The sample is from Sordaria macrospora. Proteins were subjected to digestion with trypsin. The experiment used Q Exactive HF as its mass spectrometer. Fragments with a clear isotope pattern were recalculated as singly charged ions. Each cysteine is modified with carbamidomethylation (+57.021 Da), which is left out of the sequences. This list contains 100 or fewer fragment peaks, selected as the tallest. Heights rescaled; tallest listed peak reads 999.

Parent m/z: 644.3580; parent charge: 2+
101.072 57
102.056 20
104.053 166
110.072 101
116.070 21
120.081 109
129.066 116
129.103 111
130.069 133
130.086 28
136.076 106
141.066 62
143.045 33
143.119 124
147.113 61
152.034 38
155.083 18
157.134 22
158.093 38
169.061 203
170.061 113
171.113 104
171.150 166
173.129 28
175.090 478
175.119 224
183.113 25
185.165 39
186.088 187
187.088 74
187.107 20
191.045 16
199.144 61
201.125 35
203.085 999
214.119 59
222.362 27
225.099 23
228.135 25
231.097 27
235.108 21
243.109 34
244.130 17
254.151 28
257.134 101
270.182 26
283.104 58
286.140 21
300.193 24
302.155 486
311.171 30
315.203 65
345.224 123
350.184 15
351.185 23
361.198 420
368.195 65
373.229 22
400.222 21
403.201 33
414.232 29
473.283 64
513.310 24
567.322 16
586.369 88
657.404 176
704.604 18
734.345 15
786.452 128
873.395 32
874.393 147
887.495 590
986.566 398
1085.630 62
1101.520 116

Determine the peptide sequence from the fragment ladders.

Charge 2+ and m/z 644.3580 put the neutral mass of the precursor at 1286.701 Da.

y ladder, starting at 19.018 for water plus a proton, read from the C-terminus:
y1 175.119: +156.101 = R
y3 345.224: +170.105 = tentatively A + V, or G + L/I, order unknown
y4 473.283: +128.059 = Q
y5 586.369: +113.086 = L/I
y6 657.404: +71.035 = A
y7 786.452: +129.048 = E
y8 887.495: +101.043 = T
y9 986.566: +99.071 = V
y10 1085.630: +99.064 = V
Step from the final y ion to the whole peptide (MH+): 202.08 = tentatively A + M, or D + S, or T + T, order unknown

Starting from a proton (1.007), the b series reads from the N-terminus:
b2 203.085: +202.078 = tentatively A + M, or D + S, or T + T, order unknown
b3 302.155: +99.070 = V

Partial sequence: (202.078 Da)VVTEALQ(170.105 Da)R. L stands for leucine or isoleucine, which have the same mass.

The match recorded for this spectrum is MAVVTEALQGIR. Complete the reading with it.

- MA: calculated 202.078, observed 202.078
- GI: calculated 170.106, observed 170.105
Peptide mass: 1286.702 Da (calculated).

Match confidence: 99%
Marked peaks:
mz,ion
203.085,b2
887.495,y8
302.155,b3
175.090,a2
986.566,y9
175.119,y1
186.088,internal QG
657.404,y6
171.150,internal VV-CO
104.053,imm(M)
786.452,y7
143.119,internal AV-CO
345.224,y3
171.113,internal AV
586.369,y5
473.283,y4
1085.630,y10
199.144,internal VV
101.072,imm(Q)
158.093,y1-NH3
201.125,internal VT
173.129,internal VT-CO
231.097,internal TE
270.182,internal AVV
183.113,internal VT-H2O
300.193,internal VVT
102.056,imm(E)